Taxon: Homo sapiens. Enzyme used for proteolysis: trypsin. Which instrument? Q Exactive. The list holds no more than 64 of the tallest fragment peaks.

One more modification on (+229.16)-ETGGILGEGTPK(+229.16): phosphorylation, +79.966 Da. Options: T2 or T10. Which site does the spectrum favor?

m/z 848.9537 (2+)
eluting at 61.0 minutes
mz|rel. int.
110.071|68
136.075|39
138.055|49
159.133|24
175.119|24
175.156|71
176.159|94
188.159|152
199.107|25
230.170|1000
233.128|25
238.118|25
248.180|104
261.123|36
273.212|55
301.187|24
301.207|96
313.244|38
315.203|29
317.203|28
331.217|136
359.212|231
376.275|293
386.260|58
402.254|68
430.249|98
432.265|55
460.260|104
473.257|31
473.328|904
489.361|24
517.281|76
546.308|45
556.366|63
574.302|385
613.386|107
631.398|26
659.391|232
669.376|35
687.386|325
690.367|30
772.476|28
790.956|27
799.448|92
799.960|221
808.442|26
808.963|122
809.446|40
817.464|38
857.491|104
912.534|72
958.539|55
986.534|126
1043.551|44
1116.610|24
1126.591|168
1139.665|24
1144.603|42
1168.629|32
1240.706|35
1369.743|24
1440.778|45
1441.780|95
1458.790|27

Ion evidence (b4 at 574.302, b5 at 687.386 and b8 at 986.534) fits T10, not T2. The location is T10: (+229.16)-ETGGILGEGT(+79.97)PK(+229.16).

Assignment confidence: confident, 99%
Annotated peaks:
230.17 → tag ion
331.22 → a1
359.21 → b1
376.28 → y1
432.27 → a2
460.26 → b2
473.33 → y2
517.28 → b3
546.31 → a4
556.37 → y3-98
574.30 → b4
613.39 → y4-98
659.39 → a5
669.38 → b5-18
687.39 → b5
799.45 → y6-98
799.96 → precursor-98^2+
857.49 → b7
912.53 → y7-98
958.54 → a8
986.53 → b8
1043.55 → b9
1126.59 → b10-98
1139.67 → y10-98
1240.71 → y11-98